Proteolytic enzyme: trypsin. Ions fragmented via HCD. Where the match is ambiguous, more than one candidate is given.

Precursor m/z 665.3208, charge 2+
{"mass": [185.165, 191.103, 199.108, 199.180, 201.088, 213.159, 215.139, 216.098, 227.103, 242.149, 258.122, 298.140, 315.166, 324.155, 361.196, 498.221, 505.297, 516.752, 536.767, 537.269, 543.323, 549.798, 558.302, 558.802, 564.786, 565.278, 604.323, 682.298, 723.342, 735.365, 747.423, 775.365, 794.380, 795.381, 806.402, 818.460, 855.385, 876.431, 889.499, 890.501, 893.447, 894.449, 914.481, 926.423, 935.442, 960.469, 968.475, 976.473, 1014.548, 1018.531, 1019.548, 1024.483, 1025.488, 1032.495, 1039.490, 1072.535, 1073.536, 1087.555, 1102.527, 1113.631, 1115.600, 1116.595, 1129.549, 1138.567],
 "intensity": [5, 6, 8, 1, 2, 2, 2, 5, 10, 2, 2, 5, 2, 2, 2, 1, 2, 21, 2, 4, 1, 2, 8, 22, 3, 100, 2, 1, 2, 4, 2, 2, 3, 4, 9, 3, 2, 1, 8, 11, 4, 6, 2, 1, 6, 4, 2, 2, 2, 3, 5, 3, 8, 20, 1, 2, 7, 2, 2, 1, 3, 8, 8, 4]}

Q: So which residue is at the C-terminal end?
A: R, arginine.

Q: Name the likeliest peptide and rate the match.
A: AEPPQ(deam)AMNALMR
Match probability: 99%
Close rivals: none

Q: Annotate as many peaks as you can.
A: 604.32 y5+, 735.37 y6+ +M, 806.40 y7+ +A, 935.44 y8+ +Q(deam), 1032.50 y9+ +P, 516.75 y9++, 1129.55 y10+ +P, 565.28 y10++, 201.09 b2+ +AE, 298.14 b3+ +P, 1024.48 b10+, 199.11 internal EP-CO, 227.10 internal EP, 324.16 internal EPP

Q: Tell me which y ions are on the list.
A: y5, y6, y7, y8, y9 and y10.

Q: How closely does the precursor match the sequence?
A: theoretical_mz=665.3181; error=+4.0 ppm.

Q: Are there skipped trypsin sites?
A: None present.

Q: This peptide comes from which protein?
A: Interleukin enhancer-binding factor 3 (ILF3, Q12906), residues 397 to 408.